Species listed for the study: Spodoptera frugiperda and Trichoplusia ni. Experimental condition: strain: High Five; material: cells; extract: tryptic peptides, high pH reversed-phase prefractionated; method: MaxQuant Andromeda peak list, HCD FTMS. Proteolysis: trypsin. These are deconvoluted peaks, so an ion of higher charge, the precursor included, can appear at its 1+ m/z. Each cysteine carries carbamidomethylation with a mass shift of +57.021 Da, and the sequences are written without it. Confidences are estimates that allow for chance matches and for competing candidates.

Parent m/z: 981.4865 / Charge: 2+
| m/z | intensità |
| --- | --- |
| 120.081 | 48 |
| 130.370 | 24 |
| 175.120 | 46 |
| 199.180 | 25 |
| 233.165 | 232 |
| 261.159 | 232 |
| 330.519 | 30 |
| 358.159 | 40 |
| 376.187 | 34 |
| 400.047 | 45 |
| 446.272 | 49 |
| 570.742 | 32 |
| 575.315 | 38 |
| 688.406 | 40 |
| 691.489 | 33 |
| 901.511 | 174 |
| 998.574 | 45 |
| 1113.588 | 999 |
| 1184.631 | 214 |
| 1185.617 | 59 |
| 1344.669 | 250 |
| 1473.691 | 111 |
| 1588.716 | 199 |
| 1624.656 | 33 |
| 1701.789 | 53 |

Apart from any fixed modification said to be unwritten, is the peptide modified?
Modifications to report: none.

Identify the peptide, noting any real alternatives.
IFLDECAPDNVLEVTAR 0.99

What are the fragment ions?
{"175.120": "y(1) +R", "446.272": "y(4) +VTA", "575.315": "y(5) +E", "688.406": "y(6) +L", "901.511": "y(8) +NV", "1113.588": "y(10) +PD", "1184.631": "y(11) +A", "1344.669": "y(12) +C", "1473.691": "y(13) +E", "1588.716": "y(14) +D", "1701.789": "y(15) +L", "261.159": "b(2) +IF", "233.165": "a(2)", "358.159": "internal LDE", "376.187": "internal FLD", "120.081": "immonium F"}

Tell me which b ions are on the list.
b2.

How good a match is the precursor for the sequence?
m/z (calc) = 981.4855; error = +1.0 ppm.